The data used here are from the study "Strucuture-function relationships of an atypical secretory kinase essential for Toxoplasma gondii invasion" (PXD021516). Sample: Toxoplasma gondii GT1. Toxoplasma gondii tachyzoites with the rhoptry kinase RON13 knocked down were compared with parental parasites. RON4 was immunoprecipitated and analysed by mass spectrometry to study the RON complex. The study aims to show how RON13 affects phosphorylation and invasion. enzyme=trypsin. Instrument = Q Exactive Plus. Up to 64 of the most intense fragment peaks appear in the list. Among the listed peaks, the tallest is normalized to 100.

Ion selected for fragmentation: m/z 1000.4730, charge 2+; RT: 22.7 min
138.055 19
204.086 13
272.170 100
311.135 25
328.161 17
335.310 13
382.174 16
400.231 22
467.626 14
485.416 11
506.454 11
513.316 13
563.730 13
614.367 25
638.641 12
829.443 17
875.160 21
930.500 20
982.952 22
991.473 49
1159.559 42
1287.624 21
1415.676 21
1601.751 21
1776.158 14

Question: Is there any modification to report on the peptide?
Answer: No.

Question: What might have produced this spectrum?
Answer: {"QAQAGEQQNDTSQTLQPR": "99%"}

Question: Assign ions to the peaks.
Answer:
- y2, 272.17
- y3, 400.23
- y4, 513.32
- y5, 614.37
- y7, 829.44
- y8, 930.50
- y10, 1159.56
- y11, 1287.62
- y12, 1415.68
- y14, 1601.75
- b3, 328.16
- b3-NH3, 311.14
- b4-NH3, 382.17
- precursor-H2O^2+, 991.47